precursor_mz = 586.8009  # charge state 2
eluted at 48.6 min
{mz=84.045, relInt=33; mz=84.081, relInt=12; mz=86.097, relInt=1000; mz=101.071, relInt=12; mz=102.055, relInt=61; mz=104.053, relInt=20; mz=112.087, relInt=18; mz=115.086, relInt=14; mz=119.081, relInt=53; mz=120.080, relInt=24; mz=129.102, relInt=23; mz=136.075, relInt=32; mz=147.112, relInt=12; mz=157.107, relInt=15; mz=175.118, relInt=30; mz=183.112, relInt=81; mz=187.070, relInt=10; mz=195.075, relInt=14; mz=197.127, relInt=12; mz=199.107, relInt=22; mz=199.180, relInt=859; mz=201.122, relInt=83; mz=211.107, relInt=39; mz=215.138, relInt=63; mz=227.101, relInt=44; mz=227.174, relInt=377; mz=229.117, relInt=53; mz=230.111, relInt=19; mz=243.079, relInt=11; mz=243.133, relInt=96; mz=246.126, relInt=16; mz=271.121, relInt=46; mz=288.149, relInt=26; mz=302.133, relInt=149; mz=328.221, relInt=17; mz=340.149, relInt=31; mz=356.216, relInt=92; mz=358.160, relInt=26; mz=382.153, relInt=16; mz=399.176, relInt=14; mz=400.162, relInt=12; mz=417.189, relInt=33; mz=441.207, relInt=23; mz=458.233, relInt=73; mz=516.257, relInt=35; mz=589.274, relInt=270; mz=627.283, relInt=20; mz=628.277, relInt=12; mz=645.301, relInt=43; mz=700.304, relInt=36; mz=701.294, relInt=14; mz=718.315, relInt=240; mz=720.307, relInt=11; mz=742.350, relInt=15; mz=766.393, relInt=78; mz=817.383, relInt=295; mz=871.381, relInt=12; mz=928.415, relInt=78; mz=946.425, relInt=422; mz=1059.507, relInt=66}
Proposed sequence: LLEVEMRPEG [0.99]
PTMs: none
Matched intensity: 88%
Cleavages seen: 7 of 9
Species: Nitrospira moscoviensis
Peaks accounted for: 84.045 [imm E-H2O], 86.097 [imm L/I], 102.055 [imm E], 104.053 [imm M], 112.087 [imm R-NH3], 187.070 [y2-H2O], 199.107 [int. PE-CO], 199.180 [a2], 201.122 [int. EV-CO], 211.107 [int. EV-H2O], 215.138 [int. LE-CO], 227.101 [int. PE], 227.174 [b2], 229.117 [int. EV], 243.133 [int. LE], 288.149 [int. MR], 302.133 [y3], 328.221 [a3], 340.149 [int. EVE-H2O], 356.216 [b3], 358.160 [int. EVE], 399.176 [int. EMR-H2O], 417.189 [int. EMR], 441.207 [y4-NH3], 458.233 [y4], 516.257 [int. VEMR], 589.274 [y5], 700.304 [y6-H2O], 701.294 [y6-NH3], 718.315 [y6], 817.383 [y7], 928.415 [y8-H2O], 946.425 [y8], 1059.507 [y9]

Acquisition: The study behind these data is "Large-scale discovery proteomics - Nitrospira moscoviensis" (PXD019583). Sample species: Nitrospira moscoviensis. Experimental condition: run type: fraction series; strain: M-1; genome: NZ_CP011801.1; material: cells; medium: NOB mineral salts medium with nitrite; setting: membrane bioreactor, steady state; extract: soluble protein fraction, high pH reversed-phase fractionated; fraction: high pH fraction 3. Protease for the digest: trypsin. Spectrometer: Q Exactive.